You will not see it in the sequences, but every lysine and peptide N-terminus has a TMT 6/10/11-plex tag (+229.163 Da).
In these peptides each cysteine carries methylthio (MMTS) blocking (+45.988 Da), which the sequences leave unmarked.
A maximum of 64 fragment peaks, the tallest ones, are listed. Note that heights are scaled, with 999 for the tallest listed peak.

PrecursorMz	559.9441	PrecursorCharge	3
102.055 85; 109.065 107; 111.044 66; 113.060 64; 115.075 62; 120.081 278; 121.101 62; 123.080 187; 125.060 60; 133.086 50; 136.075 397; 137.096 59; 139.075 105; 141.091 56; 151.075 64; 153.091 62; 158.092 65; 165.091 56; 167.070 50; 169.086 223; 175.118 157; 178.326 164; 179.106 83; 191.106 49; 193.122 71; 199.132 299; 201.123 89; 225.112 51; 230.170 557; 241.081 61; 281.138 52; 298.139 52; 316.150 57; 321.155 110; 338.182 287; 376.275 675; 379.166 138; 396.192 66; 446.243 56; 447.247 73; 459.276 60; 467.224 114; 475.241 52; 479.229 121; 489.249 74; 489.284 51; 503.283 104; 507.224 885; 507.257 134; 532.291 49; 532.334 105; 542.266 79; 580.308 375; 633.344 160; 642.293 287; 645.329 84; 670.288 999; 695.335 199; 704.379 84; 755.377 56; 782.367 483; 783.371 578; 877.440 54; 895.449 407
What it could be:
  CQYILSDLEYR (near certain)
Modifications: only the fixed ones
Molecular formula: C71[13C]4H117N16[15N]O22S2
Error: -0.0 ppm
Intensity explained: 61%
Protein match: Nebulin (Neb, A0A571BF58)
Residues whose order the peaks leave open: none
Annotation: y1 at 175.12, y2 at 338.18, y3 at 467.22, y4 at 580.31, y5 at 695.34, y6 at 782.37, y7 at 895.45, b1 at 379.17, b2 at 507.22, b3 at 670.29, b4 at 783.37, y1-NH3 at 158.09, y2-NH3 at 321.16, y3-H2O++ at 225.11, y7-H2O at 877.44, a2 at 479.23, a3 at 642.29, a4 at 755.38, internal LS at 201.12, internal LSD-H2O at 298.14, internal LSD at 316.15, E immonium at 102.06, Y immonium at 136.08, whole tag at 230.17

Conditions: The analysed material came from Mus musculus. Experimental condition: strain: C57BL/6J; material: quadriceps muscle; extract: TiO2 phosphopeptide enrichment (acetyl-lysine flow-through); sex: female; mixed groups: young, aged, aged + Corylin, pooled reference. The proteins had been digested by trypsin. The instrument was Orbitrap Fusion Lumos.